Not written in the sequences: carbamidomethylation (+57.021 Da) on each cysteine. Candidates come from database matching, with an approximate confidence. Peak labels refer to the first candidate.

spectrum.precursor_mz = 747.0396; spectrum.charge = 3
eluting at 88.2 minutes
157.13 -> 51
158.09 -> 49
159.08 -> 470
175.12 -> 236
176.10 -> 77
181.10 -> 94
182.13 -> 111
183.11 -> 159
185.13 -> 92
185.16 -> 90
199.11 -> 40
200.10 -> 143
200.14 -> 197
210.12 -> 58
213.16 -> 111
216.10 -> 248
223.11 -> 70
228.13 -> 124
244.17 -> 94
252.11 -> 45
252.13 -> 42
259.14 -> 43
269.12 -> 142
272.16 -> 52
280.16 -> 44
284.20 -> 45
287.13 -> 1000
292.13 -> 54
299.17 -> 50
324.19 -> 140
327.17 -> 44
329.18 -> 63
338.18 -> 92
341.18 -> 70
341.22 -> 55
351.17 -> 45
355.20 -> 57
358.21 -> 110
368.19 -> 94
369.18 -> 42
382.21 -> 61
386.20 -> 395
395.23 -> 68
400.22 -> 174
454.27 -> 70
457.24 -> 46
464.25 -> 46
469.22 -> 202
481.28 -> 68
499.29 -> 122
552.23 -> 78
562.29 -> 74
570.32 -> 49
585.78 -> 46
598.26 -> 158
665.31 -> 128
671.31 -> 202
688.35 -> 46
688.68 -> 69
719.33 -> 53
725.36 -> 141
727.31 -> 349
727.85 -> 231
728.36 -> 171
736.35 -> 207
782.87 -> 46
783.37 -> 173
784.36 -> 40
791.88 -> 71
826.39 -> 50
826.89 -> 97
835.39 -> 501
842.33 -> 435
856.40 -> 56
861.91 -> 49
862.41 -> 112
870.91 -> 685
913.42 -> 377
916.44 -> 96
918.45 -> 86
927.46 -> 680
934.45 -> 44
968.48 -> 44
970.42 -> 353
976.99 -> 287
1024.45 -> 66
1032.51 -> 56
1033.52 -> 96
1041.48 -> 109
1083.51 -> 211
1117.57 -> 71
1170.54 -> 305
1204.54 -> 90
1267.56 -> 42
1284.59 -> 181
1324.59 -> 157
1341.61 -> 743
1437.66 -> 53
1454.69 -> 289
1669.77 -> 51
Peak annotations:
157.13 → int LA-CO
158.09 → y1-NH3
159.08 → b2
175.12 → y1
185.13 → int LA
185.16 → int VL-CO
200.10 → int AQ
200.14 → int QV-CO
213.16 → int VL
216.10 → int SQ
228.13 → int QV
259.14 → a3
269.12 → b3-H2O
272.16 → int LAS
284.20 → int VLA
287.13 → b3
299.17 → int AQV
329.18 → int SQL
338.18 → y2
341.22 → int QVL
358.21 → a4
368.19 → b4-H2O
369.18 → b4-NH3
386.20 → b4
400.22 → int LASQ
469.22 → y3
481.28 → b5-H2O
499.29 → b5
570.32 → b6
585.78 → y9(2+)
598.26 → y4
671.31 → y11(2+)
719.33 → y12-NH3(2+)
727.31 → y5
727.85 → y12(2+)
782.87 → y13-H2O(2+)
783.37 → y13-NH3(2+)
791.88 → y13(2+)
826.39 → y14-H2O(2+)
826.89 → y14-NH3(2+)
835.39 → y14(2+)
842.33 → y6
861.91 → y15-H2O(2+)
862.41 → y15-NH3(2+)
870.91 → y15(2+)
918.45 → y16-H2O(2+)
927.46 → y16(2+)
968.48 → y17-NH3(2+)
970.42 → y7
976.99 → y17(2+)
1032.51 → y18-NH3(2+)
1083.51 → y8
1170.54 → y9
1267.56 → y10-NH3
1284.59 → y10
1324.59 → y11-NH3
1341.61 → y11
1437.66 → y12-NH3
1454.69 → y12
Candidate: SAQVLASQLGNSLKDEEMYR
Assignment confidence: confident, 99%
PTMs: none
Elemental formula: C94H155N27O34S
Cleavages seen: 18 of 19
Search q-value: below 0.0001
Taxon: Dicentrarchus labrax
Looks chimeric with: HNNWIAPTVYQGMYNATTR (3+, m/z 746.36): b2 252.11, b4 552.23, y5 562.29, b5 665.31, y6 725.36, b6 736.35, y7 856.40, y8 913.42, b8 934.45, b9 1033.52, y9 1041.48, y10 1204.54

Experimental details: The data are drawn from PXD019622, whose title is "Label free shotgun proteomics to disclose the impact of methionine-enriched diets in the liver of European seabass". The sample was taken from Dicentrarchus labrax. Recorded for this sample: material: liver; time: 85 days of feeding. The peptides come from proteins digested with trypsin. Analysis was carried out on Q Exactive.